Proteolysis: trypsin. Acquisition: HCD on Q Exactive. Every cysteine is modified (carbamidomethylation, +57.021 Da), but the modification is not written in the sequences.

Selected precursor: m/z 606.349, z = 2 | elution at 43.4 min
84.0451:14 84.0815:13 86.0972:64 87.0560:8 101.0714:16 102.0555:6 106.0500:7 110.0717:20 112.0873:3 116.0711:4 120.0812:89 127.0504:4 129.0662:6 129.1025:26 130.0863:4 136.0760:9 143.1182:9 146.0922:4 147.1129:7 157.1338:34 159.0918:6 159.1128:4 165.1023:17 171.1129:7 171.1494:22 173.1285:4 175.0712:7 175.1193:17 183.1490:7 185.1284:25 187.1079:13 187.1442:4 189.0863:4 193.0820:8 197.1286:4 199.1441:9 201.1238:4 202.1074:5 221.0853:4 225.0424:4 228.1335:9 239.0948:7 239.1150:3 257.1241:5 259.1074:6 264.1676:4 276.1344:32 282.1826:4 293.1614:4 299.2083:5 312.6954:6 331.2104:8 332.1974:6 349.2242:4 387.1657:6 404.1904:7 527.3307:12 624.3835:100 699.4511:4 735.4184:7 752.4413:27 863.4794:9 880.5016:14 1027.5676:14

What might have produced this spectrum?
AIFQQPPVGVR, confident, 99%

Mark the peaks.
624.3835 (y6) | 120.0812 (immonium F) | 86.0972 (immonium L/I) | 157.1338 (a2) | 276.1344 (internal FQ) | 752.4413 (y7) | 185.1284 (b2) | 175.1193 (y1) | 101.0714 (immonium Q) | 1027.5676 (y9) | 84.0451 (immonium Q-NH3) | 880.5016 (y8) | 527.3307 (y5) | 863.4794 (b8-H2O) | 331.2104 (y3) | 404.1904 (internal FQQ) | 735.4184 (y7-NH3) | 312.6954 (y6++) | 332.1974 (b3) | 257.1241 (internal QQ) | 197.1286 (internal PV) | 264.1676 (y5++) | 112.0873 (immonium R-NH3)

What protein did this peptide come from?
ATP-dependent RNA helicase DHX30 (DHX30, Q7L2E3), residues 715 to 725.

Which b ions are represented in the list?
b2 and b3.

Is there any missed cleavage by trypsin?
No, none.

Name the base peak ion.
Peak m/z 624.3835 -> y6: the last 6 residues (PPVGVR), charge 1+.